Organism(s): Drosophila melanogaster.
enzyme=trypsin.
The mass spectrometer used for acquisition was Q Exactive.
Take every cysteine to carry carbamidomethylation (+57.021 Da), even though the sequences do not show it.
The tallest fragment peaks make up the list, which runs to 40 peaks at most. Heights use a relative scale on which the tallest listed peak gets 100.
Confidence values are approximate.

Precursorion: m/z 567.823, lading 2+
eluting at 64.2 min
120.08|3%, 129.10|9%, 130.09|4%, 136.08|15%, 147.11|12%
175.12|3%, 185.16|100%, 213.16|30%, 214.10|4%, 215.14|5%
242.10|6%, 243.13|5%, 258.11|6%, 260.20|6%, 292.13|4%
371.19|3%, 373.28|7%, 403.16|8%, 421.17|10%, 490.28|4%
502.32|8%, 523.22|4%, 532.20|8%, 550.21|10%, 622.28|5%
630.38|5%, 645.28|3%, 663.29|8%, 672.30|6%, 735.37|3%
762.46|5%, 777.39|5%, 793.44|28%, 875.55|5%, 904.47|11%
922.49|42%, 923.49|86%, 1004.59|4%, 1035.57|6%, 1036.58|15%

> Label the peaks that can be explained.
y1 147.11; y2 260.20; y3 373.28; y4 502.32; y5 630.38; y6 793.44; y7 922.49; y8 1035.57; b2 213.16; y1-H2O 129.10; y1-NH3 130.09; y7-H2O 904.47; a2 185.16; internal IE-CO 215.14; internal IE 243.13; internal QE 258.11; internal YQ 292.13; internal QEL 371.19; internal EYQ-H2O 403.16; internal EYQ 421.17; internal EYQE 550.21; immonium Y 136.08

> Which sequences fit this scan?
1. VIEYQELLK | firm

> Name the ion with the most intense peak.
For m/z 185.16, the assignment is a2: the first 2 residues (VI), charge 1+, minus CO.

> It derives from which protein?
Dynein axonemal heavy chain 7 (Dhc36C, A0A6H2EJG3), residues 667 to 675.

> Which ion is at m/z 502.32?
Ion y4 is the peak at m/z 502.32: the last 4 residues (ELLK), charge 1+.